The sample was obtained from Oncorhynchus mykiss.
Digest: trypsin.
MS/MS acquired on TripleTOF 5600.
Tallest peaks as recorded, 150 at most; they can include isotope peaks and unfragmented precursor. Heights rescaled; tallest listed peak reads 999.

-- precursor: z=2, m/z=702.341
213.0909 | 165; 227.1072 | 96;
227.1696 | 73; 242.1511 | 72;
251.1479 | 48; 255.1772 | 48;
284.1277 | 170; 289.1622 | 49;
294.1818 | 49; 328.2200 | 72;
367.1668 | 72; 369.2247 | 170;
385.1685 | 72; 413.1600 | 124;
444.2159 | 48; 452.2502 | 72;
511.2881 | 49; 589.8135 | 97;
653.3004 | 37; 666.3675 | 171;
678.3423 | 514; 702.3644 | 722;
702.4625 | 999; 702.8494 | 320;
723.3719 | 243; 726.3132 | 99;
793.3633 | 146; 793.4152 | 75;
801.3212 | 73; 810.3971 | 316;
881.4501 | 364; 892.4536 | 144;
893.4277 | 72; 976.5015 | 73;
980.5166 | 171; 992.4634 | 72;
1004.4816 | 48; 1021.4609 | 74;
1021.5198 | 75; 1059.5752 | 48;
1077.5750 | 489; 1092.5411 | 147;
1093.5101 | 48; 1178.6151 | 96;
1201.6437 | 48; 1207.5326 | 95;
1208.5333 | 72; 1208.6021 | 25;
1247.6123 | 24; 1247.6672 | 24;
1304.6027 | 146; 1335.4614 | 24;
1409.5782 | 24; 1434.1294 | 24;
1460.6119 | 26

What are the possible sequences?
VPDAEVDPEGTFK
Conf.: very strong, 99%

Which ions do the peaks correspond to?
y2+ at 294.1818, y4+ at 452.2502, y6+ at 678.3423, y7+ at 793.3633, y8+ at 892.4536, y10+ at 1092.5411, y11+ at 1207.5326, y11+ iso1 at 1208.5333, y12+ at 1304.6027
Likely also present: LLTPVASGPAEPPR, 2+, precursor 702.90. Ions: y3+ at 369.2247, y9+ at 881.4501, y10+ at 980.5166, y11+ at 1077.5750, y12+ at 1178.6151